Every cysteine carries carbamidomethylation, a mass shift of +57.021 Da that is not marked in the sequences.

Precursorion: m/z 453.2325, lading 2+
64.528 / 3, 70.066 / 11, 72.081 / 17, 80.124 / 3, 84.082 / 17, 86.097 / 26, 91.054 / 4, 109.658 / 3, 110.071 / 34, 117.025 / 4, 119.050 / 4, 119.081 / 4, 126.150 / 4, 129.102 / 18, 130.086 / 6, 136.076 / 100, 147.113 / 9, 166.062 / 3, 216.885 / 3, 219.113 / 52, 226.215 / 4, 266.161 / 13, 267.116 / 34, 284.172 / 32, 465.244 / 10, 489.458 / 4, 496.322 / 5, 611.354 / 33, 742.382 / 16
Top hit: YMDVIHK
Certainty: secure
Mods: none | Molecular formula: C41H64N10O11S | Calculated monoisotopic mass: 904.4477 Da | Matched intensity: 78% | Cleavages seen: 5 of 6 | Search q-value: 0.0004 | Protein: 4-hydroxy-tetrahydrodipicolinate synthase (dapA, B0M935) | Species: Anaerostipes caccae | Precursor neutral mass: 904.450 Da
Ions assigned: 72.081 (immonium V) | 84.082 (immonium K-NH3) | 86.097 (immonium L/I) | 110.071 (immonium H) | 129.102 (y1-H2O) | 130.086 (y1-NH3) | 136.076 (immonium Y) | 147.113 (y1) | 266.161 (y2-H2O) | 267.116 (a2) | 284.172 (y2) | 465.244 (internal DVIH) | 496.322 (y4) | 611.354 (y5) | 742.382 (y6)

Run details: The study's record names Anaerostipes caccae and Pseudoramibacter alactolyticus. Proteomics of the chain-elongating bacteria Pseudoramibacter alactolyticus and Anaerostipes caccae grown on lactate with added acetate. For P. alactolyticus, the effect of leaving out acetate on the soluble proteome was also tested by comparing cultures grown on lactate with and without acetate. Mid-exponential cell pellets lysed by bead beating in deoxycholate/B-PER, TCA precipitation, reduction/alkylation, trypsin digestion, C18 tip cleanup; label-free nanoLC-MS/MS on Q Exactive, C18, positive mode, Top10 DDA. Recorded for this sample: material: cells; time: mid-exponential phase. Protein digestion was performed with trypsin. Peptides were fragmented with HCD and the spectra were recorded on Q Exactive.